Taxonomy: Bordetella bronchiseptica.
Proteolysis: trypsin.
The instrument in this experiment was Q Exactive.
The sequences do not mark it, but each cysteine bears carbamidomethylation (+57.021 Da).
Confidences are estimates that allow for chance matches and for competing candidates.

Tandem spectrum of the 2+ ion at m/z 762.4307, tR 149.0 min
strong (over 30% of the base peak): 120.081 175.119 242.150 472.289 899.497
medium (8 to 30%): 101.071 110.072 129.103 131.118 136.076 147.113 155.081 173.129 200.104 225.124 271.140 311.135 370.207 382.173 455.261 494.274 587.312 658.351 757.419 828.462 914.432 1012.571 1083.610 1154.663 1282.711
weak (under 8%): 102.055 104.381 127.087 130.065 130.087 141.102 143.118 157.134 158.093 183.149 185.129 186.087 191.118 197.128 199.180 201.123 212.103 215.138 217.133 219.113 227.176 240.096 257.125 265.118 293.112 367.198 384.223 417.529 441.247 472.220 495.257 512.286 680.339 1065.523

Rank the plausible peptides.
LQQAALAAVADPVTR
ID confidence: 99%

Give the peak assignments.
imm Q (101.071); internal-AL-CO (157.134); y(1)-NH3 (158.093); internal-VT-CO (173.129); y(1) (175.119); internal-AL (185.129); internal-PV (197.128); internal-QA (200.104); internal-VT (201.123); b(2)-NH3 (225.124); b(2) (242.150); internal-QQ (257.125); internal-QAA (271.140); b(3) (370.207); internal-QAAL (384.223); b(4) (441.247); y(4)-NH3 (455.261); y(4) (472.289); b(5)-H2O (494.274); b(5)-NH3 (495.257); b(5) (512.286); y(5) (587.312); y(6) (658.351); y(7) (757.419); y(8) (828.462); y(9) (899.497); y(10) (1012.571); y(11) (1083.610); y(12) (1154.663); y(13) (1282.711)